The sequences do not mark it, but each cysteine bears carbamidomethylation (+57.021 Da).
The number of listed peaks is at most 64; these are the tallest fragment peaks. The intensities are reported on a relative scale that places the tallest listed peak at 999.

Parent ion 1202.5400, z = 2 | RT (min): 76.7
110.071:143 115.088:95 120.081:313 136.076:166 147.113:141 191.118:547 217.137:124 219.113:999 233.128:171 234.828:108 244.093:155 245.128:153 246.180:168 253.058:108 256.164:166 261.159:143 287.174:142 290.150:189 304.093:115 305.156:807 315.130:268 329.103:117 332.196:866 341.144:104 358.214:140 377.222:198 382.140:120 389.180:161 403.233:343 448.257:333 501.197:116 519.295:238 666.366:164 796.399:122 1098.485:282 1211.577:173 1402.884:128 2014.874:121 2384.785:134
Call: AFLAAGDADGDGMIGMDEFAAMVK via the M+1 peak - probable, 90%
PTMs: none
Share of listed intensity explained: 64%
Cleavages seen: 11 of 23
From protein: Parvalbumin (G3P4E3)
Measured neutral mass: 2403.065 Da (M+1 peak)
Annotation:
110.071 143 n/a
115.088 95 n/a
120.081 313 F immonium
136.076 166 n/a
147.113 141 y1
191.118 547 a2
217.137 124 n/a
219.113 999 b2
233.128 171 n/a
234.828 108 n/a
244.093 155 internal AGD
245.128 153 n/a
246.180 168 y2
253.058 108 n/a
256.164 166 internal LAA
261.159 143 internal FL
287.174 142 n/a
290.150 189 internal FAA
304.093 115 internal DGM
305.156 807 n/a
315.130 268 internal AAGD
329.103 117 n/a
332.196 866 b3
341.144 104 n/a
358.214 140 n/a
377.222 198 y3
382.140 120 n/a
389.180 161 n/a
403.233 343 b4
448.257 333 y4
501.197 116 n/a
519.295 238 y5
666.366 164 y6
796.399 122 n/a
1098.485 282 y10
1211.577 173 y11
1402.884 128 n/a
2014.874 121 n/a
2384.785 134 n/a

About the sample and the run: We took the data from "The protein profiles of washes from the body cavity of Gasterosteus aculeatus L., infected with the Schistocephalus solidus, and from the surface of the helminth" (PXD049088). The study covers Gasterosteus aculeatus and Schistocephalus solidus. The sample: setting: wild-caught, freshwater lake. Proteolytic enzyme: trypsin. Instrument used: Q Exactive HF-X.